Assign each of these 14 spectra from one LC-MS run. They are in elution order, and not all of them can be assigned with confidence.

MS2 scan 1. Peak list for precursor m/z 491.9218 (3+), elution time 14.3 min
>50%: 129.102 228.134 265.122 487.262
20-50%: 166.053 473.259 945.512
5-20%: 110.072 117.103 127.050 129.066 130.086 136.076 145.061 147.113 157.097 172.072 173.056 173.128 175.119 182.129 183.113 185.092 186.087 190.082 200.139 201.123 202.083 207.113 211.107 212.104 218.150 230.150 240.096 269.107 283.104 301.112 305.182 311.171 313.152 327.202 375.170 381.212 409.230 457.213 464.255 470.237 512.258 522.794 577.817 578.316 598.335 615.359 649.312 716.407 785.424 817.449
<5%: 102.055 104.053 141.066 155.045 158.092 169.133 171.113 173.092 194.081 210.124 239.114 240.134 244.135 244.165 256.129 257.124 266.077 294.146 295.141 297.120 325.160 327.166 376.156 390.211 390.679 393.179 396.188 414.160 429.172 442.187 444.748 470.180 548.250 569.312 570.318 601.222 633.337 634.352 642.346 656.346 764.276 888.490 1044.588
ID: DGQQVGATTKPTNR at M+1, near certain, 99%
Residues whose order the peaks leave open: D1-G2, T12-N13
Assignments:
145.061	a2
155.045	b2-H2O
158.092	y1-NH3
173.056	b2
175.119	y1
228.134	int(VGA)
244.135	y4^2
283.104	b3-H2O
295.141	int(PTN-H2O)
301.112	b3
313.152	int(PTN)
327.202	int(TKP)
390.211	y3
409.230	y7^2
429.172	b4
444.748	y8^2
464.255	y9-H2O^2
470.237	y4-NH3
473.259	y9^2
487.262	y4
522.794	y10^2
577.817	y11-H2O^2
578.316	y11-H2O^2 isotope
598.335	y5-NH3
615.359	y5
716.407	y6
817.449	y7
888.490	y8
945.512	y9
1044.588	y10

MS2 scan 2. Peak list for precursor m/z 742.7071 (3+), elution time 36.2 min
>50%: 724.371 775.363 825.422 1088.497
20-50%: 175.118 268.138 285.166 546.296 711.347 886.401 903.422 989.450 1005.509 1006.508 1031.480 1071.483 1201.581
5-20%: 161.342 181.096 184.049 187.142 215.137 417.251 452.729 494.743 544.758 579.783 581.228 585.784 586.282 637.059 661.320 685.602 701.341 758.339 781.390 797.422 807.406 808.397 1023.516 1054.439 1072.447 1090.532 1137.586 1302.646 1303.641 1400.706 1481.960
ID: QRPIGGDTPTLGQQNDENKR at M+2, near certain, 99%
Residues whose order the peaks leave open: Q1-R2, P3-G6, N18-K19
Assignments:
175.118	y1
187.142	int(TL-CO)
215.137	int(TL)
268.138	b2-NH3
285.166	b2
417.251	y3
452.729	b9-H2O^2
544.758	y9^2
546.296	y4
661.320	y5
724.371	b7
758.339	y6-NH3
775.363	y6
797.422	a8
807.406	b8-H2O
808.397	y14^2
825.422	b8
886.401	y7-NH3
903.422	y7
1005.509	b10-H2O
1006.508	b10-NH3
1023.516	b10
1031.480	y8
1071.483	y9-NH3
1088.497	y9
1201.581	y10
1302.646	y11
1303.641	y11 isotope

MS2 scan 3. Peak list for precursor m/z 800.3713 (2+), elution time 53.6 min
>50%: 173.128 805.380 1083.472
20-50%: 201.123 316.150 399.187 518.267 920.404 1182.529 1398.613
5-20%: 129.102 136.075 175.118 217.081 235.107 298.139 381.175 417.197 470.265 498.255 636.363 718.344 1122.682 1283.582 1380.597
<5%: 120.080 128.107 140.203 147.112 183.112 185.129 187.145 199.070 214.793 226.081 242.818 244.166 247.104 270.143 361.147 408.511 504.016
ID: TVDTVYDSAEQNTR at M+1, near certain, 99%
Residues whose order the peaks leave open: T1-V2, A9-E10, Q11-T13
Assignments:
136.075	immonium Y
173.128	a2
175.118	y1
183.112	b2-H2O
199.070	int(DT-H2O)
201.123	b2
217.081	int(DT)
298.139	b3-H2O
316.150	b3
399.187	b4-H2O
417.197	b4
498.255	b5-H2O
518.267	y4
718.344	y6
805.380	y7
920.404	y8
1083.472	y9
1182.529	y10
1283.582	y11
1380.597	y12-H2O
1398.613	y12

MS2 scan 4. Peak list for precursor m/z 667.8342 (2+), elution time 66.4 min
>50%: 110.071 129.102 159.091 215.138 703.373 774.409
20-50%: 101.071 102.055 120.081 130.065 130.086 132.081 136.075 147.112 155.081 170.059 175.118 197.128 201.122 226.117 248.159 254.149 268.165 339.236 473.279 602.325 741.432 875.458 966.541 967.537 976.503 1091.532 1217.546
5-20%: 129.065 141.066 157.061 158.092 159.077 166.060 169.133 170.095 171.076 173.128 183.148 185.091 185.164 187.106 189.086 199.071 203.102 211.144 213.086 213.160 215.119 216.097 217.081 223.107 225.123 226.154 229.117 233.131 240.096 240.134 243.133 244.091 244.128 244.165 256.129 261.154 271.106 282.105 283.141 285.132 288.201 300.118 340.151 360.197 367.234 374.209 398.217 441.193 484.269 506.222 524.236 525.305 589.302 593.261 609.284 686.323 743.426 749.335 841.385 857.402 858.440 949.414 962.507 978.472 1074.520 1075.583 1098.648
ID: ELDTTATELANR at M+1, near certain, 99%
Residues whose order the peaks leave open: E1-L2, A10-N11
Assignments:
102.055	a1
158.092	y1-NH3
175.118	y1
215.138	a2
225.123	b2-H2O
243.133	b2
340.151	b3-H2O
360.197	y3
441.193	b4-H2O
473.279	y4
602.325	y5
703.373	y6
774.409	y7
875.458	y8
976.503	y9
1091.532	y10

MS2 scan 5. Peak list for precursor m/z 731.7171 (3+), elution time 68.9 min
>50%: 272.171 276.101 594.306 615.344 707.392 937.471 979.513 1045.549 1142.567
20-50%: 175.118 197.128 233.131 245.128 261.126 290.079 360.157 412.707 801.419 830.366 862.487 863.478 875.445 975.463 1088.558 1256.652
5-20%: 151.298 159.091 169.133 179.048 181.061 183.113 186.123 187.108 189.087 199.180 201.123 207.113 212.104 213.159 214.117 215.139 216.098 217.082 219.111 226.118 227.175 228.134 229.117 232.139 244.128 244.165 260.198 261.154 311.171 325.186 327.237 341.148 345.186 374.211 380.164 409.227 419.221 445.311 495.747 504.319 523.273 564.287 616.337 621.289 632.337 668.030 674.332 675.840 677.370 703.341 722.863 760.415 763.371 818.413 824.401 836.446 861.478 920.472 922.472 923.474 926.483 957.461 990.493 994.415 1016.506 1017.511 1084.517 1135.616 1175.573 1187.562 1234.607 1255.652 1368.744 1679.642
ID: M(ox)LINQHALLYGSQLANHPR at M+1, near certain, 99%
Residues whose order the peaks leave open: M1-L2, N4-A7, S12-Q13
Assignments:
175.118	y1
197.128	b2-CH4SO
233.131	a2
261.126	b2
272.171	y2
374.211	b3
380.164	int(NQH)
409.227	y3
412.707	b7^2
523.273	y4
594.306	y5
707.392	y6
818.413	y7-NH3
824.401	b7
920.472	b8-NH3
922.472	y8
923.474	y8 isotope
979.513	y9
1142.567	y10
1255.652	y11
1256.652	y11 isotope
1368.744	y12

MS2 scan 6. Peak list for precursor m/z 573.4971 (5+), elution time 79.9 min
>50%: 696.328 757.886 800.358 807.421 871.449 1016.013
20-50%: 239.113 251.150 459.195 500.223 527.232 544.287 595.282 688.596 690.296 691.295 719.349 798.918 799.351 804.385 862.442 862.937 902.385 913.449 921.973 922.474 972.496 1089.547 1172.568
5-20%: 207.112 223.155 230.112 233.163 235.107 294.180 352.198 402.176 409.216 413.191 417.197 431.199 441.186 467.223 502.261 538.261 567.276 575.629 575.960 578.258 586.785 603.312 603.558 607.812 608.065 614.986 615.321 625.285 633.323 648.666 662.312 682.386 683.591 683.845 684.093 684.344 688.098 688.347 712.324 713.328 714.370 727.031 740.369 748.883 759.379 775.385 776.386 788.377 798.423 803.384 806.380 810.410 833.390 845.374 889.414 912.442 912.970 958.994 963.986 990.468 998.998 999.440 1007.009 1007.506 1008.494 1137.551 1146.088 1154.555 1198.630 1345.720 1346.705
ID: IGYTHLFSTTQVSVRPLEHTQYER at M+1, near certain, 99%
Residues whose order the peaks leave open: I1-H5, V14-R15, L17-E18, Y22-R24
Assignments:
207.112	int(FS-CO)
223.155	int(HL-CO)
230.112	int(TQ)
235.107	int(FS)
239.113	int(TH)
251.150	int(HL)
352.198	int(THL)
402.176	int(YTH)
417.197	y6^2
459.195	int(GYTH)
467.223	y3
538.261	y8^2
578.258	y4-NH3
586.785	y9^2
595.282	y4
614.986	y15^3
615.321	y15^3 isotope
648.666	y16^3
696.328	y5
714.370	y11^2
748.883	y12-H2O^2
757.886	y12^2
759.379	b14-NH3^2
798.423	y13-H2O^2
798.918	y13-H2O^2 isotope
807.421	y13^2
833.390	y6
862.442	y14-H2O^2
862.937	y14-NH3^2
871.449	y14^2
912.970	y15-H2O^2
921.973	y15^2
922.474	y15^2 isotope
963.986	y16-NH3^2
972.496	y16^2
1007.506	y17-NH3^2
1016.013	y17^2
1089.547	y18^2
1146.088	y19^2
1154.555	y9-H2O
1172.568	y9

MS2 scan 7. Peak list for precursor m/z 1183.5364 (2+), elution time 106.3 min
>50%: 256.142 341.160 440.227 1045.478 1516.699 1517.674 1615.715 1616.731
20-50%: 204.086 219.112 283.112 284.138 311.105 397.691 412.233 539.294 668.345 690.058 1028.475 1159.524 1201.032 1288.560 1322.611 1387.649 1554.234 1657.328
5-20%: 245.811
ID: M(ox)YPWGVVEVENPEHC(cam)DFIK at M+1, very likely, 90%
Residues whose order the peaks leave open: M1-Y2, P3-V6, P12-K19
Assignments:
283.112	a2
311.105	b2
341.160	int(PWG)
440.227	int(PWGV)
539.294	int(PWGVV)
668.345	int(PWGVVE)
1045.478	y8
1159.524	y9
1288.560	y10
1387.649	y11
1516.699	y12
1615.715	y13
1616.731	y13 isotope

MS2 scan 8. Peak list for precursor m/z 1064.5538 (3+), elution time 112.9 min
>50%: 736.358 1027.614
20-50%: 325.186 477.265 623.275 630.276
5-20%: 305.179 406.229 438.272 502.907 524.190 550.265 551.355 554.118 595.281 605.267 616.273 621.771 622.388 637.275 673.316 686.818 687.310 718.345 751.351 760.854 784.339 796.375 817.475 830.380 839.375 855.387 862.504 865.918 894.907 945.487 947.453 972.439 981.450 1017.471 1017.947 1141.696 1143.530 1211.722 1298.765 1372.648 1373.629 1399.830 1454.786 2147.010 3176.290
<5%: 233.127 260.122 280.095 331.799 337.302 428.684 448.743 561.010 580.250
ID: EVEQHIPEHC(cam)IFASNTSALPINLIATASK at M+1, very likely, 85%
Residues whose order the peaks leave open: E1-H5, P7-H9, F12-S14, A18-L19, P20-I21, N22-I24, A27-K29
Assignments:
260.122	int(TSA)
305.179	y3
325.186	int(PIN)
406.229	y4
438.272	int(LPIN)
477.265	y5
524.190	int(PEHC(cam))
550.265	b9^2
551.355	int(PINLI)
595.281	a5
605.267	b5-H2O
621.771	b10-NH3^2
622.388	int(PINLIA)
623.275	b5
630.276	b10^2
637.275	int(PEHC(cam)I)
686.818	b11^2
718.345	b6-H2O
736.358	b6
751.351	b12-H2O^2
784.339	int(PEHC(cam)IF)
817.475	y8
830.380	b14-H2O^2
839.375	b14^2
981.450	b17-H2O^2
1027.614	y10
1211.722	y12
1298.765	y13
1372.648	b11
1399.830	y14
2147.010	b19-NH3

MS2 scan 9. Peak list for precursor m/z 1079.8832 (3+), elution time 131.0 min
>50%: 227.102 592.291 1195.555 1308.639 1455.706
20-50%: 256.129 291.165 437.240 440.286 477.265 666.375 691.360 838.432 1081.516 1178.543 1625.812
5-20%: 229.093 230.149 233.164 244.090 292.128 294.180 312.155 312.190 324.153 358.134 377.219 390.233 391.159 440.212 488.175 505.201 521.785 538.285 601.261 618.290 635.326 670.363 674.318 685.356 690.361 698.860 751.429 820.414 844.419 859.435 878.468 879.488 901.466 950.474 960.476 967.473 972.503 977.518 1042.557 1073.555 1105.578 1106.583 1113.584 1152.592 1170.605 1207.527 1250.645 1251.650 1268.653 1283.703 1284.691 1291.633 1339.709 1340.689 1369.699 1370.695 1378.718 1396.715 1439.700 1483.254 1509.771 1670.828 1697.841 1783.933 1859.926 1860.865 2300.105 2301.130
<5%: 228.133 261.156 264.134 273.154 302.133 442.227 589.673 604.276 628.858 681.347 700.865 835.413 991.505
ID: SSVPEPITKPDVQYAGIFINNEFVDSVSGK, near certain, 99%
Residues whose order the peaks leave open: S1-E5, P6-Q13, Y14-A15, G16-I17, S28-K30
Assignments:
227.102	int(PE)
228.133	int(VQ)
229.093	int(NN)
230.149	int(TK)
244.090	int(NE)
256.129	b3-H2O
264.134	int(QY-CO)
273.154	y3-H2O
291.165	y3
292.128	int(QY)
294.180	int(PIT-H2O)
302.133	int(VDS)
312.155	int(PDV)
312.190	int(PIT)
324.153	int(PEP)
358.134	int(NNE)
390.233	y4
391.159	int(NEF)
437.240	int(PEPI)
440.212	int(PDVQ)
440.286	int(PITK)
442.227	int(TKPD)
477.265	y5
505.201	int(NNEF)
538.285	int(PEPIT)
592.291	y6
681.347	b13-NH3^2
691.360	y7
820.414	y8-H2O
838.432	y8
967.473	y9
1081.516	y10
1195.555	y11
1308.639	y12
1369.699	y25^2
1378.718	b13
1455.706	y13
1625.812	y15
1859.926	y17

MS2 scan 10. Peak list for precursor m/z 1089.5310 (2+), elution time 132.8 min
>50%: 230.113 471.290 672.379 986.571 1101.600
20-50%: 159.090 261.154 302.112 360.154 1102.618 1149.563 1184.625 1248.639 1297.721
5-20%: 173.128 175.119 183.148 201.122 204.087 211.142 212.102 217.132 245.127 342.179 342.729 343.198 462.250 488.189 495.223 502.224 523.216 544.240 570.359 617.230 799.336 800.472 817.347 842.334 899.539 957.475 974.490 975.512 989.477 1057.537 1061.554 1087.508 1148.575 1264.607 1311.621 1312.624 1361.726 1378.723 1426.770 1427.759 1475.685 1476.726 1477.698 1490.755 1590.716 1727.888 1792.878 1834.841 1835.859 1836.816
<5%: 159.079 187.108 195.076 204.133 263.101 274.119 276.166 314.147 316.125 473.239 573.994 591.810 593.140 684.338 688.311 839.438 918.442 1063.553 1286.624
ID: TQLPFDYYSSPFC(cam)VPIGGK at M+2, near certain, 99%
Residues whose order the peaks leave open: T1-Q2, P4-Y7, S10-C13, P15-I16, G18-K19
Assignments:
187.108	y2-NH3
204.133	y2
212.102	b2-H2O
230.113	b2
261.154	y3
343.198	b3
360.154	int(PFD)
471.290	y5
473.239	int(LPFD)
523.216	int(PFDY)
570.359	y6
684.338	b6-H2O
957.475	y9-NH3
1061.554	y10
1148.575	y11
1311.621	y12
1312.624	y12 isotope

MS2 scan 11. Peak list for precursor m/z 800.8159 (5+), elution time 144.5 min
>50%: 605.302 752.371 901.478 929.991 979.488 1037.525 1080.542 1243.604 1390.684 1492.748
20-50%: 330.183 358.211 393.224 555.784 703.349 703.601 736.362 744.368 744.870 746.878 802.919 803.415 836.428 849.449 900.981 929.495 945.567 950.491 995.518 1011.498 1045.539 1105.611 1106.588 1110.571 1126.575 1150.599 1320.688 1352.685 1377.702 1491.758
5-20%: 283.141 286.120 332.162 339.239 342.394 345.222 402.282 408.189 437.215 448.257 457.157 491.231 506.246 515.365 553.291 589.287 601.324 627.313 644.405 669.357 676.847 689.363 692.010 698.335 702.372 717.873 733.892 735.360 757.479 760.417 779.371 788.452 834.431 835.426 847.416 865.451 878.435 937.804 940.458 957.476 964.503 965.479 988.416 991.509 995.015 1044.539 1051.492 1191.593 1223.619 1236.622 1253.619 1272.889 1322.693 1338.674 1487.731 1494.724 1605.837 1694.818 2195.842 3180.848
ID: ELPDEDKIELAVINPAYVMGPVIN(deam)GSQC(cam)TSLEIVKR at M+1, very likely, 90%
Residues whose order the peaks leave open: E1-I8, E9-A11, I13-A16, Y17-V18, P21-V22, S26-Q27, T29-S30, V34-R36
Assignments:
283.141	int(NPA)
286.120	int(MGP)
332.162	int(PAY)
402.282	y3
457.157	int(PDED)
515.365	y4
601.324	y16^3
627.313	b11^2
644.405	y5
676.847	b12^2
689.363	y12^2
698.335	int(PDEDKI)
746.878	y13^2
757.479	y6
803.415	y14^2
865.451	b16-H2O^2
901.478	y16^2
929.991	y17^2
940.458	b8
945.567	y8
995.518	y18^2
1051.492	b9-H2O
1105.611	y9
1126.575	y20^2
1236.622	b11-NH3
1253.619	b11
1320.688	y11
1352.685	b12
1377.702	y12
1492.748	y13
1605.837	y14

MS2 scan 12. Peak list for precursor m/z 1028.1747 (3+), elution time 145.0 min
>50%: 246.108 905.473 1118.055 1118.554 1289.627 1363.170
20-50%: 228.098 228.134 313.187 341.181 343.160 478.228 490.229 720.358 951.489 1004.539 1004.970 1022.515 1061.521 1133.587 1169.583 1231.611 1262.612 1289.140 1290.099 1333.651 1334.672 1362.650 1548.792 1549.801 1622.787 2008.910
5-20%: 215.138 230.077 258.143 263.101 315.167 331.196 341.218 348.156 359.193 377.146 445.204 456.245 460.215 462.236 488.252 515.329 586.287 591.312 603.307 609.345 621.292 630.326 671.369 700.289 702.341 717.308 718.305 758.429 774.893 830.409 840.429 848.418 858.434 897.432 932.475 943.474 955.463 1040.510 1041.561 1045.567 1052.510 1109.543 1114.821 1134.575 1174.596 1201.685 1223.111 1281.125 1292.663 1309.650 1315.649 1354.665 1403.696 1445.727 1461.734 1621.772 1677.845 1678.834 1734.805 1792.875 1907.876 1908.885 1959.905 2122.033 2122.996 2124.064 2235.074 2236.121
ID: SGTIFDNILITDDESKAEEVGKELW(ox)EK, likely, 70%
Assignments:
215.138	int(TI)
228.098	b3-H2O
228.134	int(NI)
230.077	int(DN)
246.108	b3
258.143	y2-H2O
263.101	int(FD)
315.167	int(GKE)
331.196	a4
341.181	b4-H2O
341.218	int(NIL)
343.160	int(DNI)
359.193	b4
377.146	int(FDN)
456.245	int(DNIL)
460.215	y3-H2O
478.228	y3
488.252	b5-H2O
490.229	int(IFDN)
591.312	y4
621.292	b6
702.341	y5-H2O
717.308	b7-H2O
718.305	b7-NH3
720.358	y5
774.893	y13^2
830.409	b8-H2O
848.418	b8
905.473	y7
943.474	b9-H2O
1004.539	y8
1004.970	y17^2
1022.515	precursor-NH3^3
1052.510	y18-H2O^2
1061.521	y18^2
1109.543	b21-NH3^2
1118.055	b21^2
1118.554	b21^2 isotope
1133.587	y9
1174.596	y20^2
1223.111	y21-NH3^2
1231.611	y21^2
1262.612	y10
1289.140	y22^2
1315.649	y11-H2O
1333.651	y11
1362.650	y23^2
1461.734	y12
1548.792	y13
1549.801	y13 isotope
1621.772	b15
1677.845	y14
1792.875	y15
1907.876	y16
1908.885	y16 isotope
2008.910	y17
2122.033	y18
2235.074	b21

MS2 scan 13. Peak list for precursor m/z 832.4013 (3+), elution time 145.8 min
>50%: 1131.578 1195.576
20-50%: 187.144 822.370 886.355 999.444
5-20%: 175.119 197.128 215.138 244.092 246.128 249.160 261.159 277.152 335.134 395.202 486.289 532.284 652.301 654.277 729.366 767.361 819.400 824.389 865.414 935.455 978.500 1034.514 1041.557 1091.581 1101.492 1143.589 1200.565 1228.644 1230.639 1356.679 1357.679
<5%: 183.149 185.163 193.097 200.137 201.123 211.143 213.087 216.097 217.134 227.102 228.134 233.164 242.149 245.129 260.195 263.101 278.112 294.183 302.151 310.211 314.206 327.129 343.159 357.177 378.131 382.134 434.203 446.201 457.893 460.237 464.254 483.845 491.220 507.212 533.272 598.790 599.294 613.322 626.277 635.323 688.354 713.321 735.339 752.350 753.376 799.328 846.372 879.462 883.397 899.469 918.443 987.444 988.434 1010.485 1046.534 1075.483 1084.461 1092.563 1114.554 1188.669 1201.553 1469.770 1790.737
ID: YLDDFIGYNVVPVLSM(ox)QEGYR at M+1, very likely, 95%
Residues whose order the peaks leave open: Y1-L2, P12-V13, L14-S15, Q17-E18, G19-Y20
Assignments:
175.119	y1
249.160	a2
277.152	b2
310.211	int(PVL)
335.134	int(GYN)
378.131	int(DDF)
395.202	y3
434.203	int(GYNV)
491.220	y8-H2O^2
507.212	b4
626.277	a5
652.301	y5
654.277	b5
688.354	y12-H2O^2
735.339	y6-CH4SO
767.361	b6
799.328	y6
822.370	y7-CH4SO
824.389	b7
935.455	y8-CH4SO
987.444	b8
999.444	y8
1084.461	b9-NH3
1101.492	b9
1131.578	y10-CH4SO
1195.576	y10
1200.565	b10
1230.639	y11-CH4SO

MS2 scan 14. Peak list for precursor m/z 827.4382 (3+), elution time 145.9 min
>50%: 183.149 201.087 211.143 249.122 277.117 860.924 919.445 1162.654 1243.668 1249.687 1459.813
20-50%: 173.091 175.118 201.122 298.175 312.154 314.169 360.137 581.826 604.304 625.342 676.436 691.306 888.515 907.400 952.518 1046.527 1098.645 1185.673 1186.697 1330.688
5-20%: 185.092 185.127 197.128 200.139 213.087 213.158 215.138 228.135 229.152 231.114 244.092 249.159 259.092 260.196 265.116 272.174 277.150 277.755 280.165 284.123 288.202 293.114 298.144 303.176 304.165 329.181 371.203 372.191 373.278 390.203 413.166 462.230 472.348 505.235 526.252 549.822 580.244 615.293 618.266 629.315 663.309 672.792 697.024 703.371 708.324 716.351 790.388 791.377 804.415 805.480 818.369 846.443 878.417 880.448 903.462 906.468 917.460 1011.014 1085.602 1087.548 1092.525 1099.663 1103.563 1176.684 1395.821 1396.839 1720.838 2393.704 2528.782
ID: AELATEEYLPISPIM(ox)EGFVILK at M+1, near certain, 99%
Residues whose order the peaks leave open: A1-E2, A4-E6, E7-Y8, P10-I11, P13-I14, G17-F18, L21-K22
Assignments:
173.091	a2
201.087	b2
260.196	y2
280.165	int(PIS-H2O)
298.175	int(PIS)
304.165	int(GFV)
314.169	b3
360.137	int(TEE)
373.278	y3
472.348	y4
581.826	y10^2
615.293	b6
625.342	y11^2
676.436	y6
691.306	int(PIM(ox)EGF)
805.480	y7
888.515	y8-CH4SO
907.400	b8
952.518	y8
1098.645	y10-CH4SO
1162.654	y10
1249.687	y11
1395.821	y13-CH4SO
1459.813	y13

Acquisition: Sampled organism(s): Mytilus edulis. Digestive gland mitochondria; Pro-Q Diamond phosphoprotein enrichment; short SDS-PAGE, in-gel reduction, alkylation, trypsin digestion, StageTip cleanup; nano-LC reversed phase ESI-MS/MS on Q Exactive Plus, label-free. Conditions of this sample: material: digestive gland mitochondria; extract: phosphoprotein enrichment; treatment: hypoxia-reoxygenation (10 min anoxia, 15 min reoxygenation). Peptides were produced with trypsin as the protease.